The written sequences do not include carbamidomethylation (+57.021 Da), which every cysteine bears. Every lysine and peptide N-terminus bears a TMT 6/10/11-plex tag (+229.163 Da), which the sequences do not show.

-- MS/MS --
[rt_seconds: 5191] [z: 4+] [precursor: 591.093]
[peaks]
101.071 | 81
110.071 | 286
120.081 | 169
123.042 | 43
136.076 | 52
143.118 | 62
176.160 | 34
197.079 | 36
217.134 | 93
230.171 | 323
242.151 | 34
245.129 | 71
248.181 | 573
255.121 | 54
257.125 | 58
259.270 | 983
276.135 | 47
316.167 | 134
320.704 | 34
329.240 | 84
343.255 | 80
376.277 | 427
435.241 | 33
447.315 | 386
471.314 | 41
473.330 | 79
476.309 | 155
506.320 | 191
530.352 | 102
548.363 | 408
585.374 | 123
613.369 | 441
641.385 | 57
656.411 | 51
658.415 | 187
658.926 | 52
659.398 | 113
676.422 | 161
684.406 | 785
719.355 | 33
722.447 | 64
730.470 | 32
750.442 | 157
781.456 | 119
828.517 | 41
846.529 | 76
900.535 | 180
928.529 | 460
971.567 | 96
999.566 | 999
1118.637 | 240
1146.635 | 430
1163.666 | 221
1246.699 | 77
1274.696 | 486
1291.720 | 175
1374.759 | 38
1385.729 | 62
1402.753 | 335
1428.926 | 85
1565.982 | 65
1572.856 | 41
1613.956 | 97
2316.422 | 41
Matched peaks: {"Imm-Q": 101.07, "Imm-H": 110.07, "Imm-F": 120.08, "PF-28 internal": 217.13, "cleaved tag": 230.17, "QL internal": 242.15, "PF internal": 245.13, "QQ internal": 257.13, "FQ internal": 276.14, "APF internal": 316.17, "b_1": 329.24, "y_1": 376.28, "y_2": 447.32, "b_2": 476.31, "y_3-18": 530.35, "y_3": 548.36, "a_3": 585.37, "b_3": 613.37, "a_4": 656.41, "y_4-18": 658.42, "y_4-17": 659.40, "y_4": 676.42, "b_4": 684.41, "PFAFQQ internal": 719.36, "b_5": 781.46, "y_6-18": 828.52, "y_6": 846.53, "a_6": 900.54, "b_6": 928.53, "a_7": 971.57, "b_7": 999.57, "a_8": 1118.64, "b_8": 1146.64, "a_9": 1246.70, "b_9": 1274.70, "a_10": 1374.76, "b_10-17": 1385.73, "b_10": 1402.75, "b_12": 1572.86}
Top hit: VFHAPFAFQQLGLQTAK
Estimated confidence: 99%
Mods: only the fixed ones
Explained intensity: 72%
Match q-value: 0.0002
Protein match: Sporulenol synthase (sqhC, Q796C3)
Species: Bacillus subtilis
Precursor neutral mass: 2360.343 Da
Stretches of unproven order: none

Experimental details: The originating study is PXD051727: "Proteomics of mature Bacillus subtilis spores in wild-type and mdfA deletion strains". The sample was sourced from Bacillus subtilis PY79. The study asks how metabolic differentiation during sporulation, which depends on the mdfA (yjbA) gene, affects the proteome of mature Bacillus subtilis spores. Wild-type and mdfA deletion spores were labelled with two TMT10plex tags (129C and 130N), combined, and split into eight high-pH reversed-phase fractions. Protease used: trypsin. Measured on Orbitrap Fusion.